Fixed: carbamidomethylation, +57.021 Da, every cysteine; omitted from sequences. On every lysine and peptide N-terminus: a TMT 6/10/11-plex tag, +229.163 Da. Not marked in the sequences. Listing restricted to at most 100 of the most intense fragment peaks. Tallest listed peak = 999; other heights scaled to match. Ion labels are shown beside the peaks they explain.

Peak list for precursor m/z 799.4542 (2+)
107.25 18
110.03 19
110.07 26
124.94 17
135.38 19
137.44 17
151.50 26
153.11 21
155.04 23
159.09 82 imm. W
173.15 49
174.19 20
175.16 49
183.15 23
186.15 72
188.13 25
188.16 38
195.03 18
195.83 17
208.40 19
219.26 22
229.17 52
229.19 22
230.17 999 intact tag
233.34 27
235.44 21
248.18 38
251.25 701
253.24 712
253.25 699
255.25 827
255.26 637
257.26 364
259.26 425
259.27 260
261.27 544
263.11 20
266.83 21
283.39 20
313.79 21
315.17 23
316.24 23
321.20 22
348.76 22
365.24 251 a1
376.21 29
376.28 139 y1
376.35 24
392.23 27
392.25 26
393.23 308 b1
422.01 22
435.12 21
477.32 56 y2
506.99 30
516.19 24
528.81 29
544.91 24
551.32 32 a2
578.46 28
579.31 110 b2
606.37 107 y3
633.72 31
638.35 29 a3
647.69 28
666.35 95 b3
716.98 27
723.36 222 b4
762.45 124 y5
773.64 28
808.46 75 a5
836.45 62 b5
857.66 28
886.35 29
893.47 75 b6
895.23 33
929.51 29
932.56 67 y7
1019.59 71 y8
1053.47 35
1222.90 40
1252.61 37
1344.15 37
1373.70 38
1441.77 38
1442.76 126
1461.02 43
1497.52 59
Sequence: YWSGIGVETK (99%)
Modifications: only the fixed ones
Molecular formula: C69[13C]8H118N14[15N]2O20
Theoretical neutral mass: 1596.8917 Da
Matched intensity: 29%
Species: Mytilus galloprovincialis
Neutral mass: 1596.894 Da

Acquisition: The biological source of the sample is Mytilus galloprovincialis. Sample conditions: material: oocytes; multiplexed conditions: seawater control, DMSO 1.5 M, ethylene glycol 1.5 M, each cryoprotectant with flash freezing or monitored slow freezing; fraction: 6. The digest was prepared with trypsin. MS/MS acquired on LTQ Orbitrap Elite.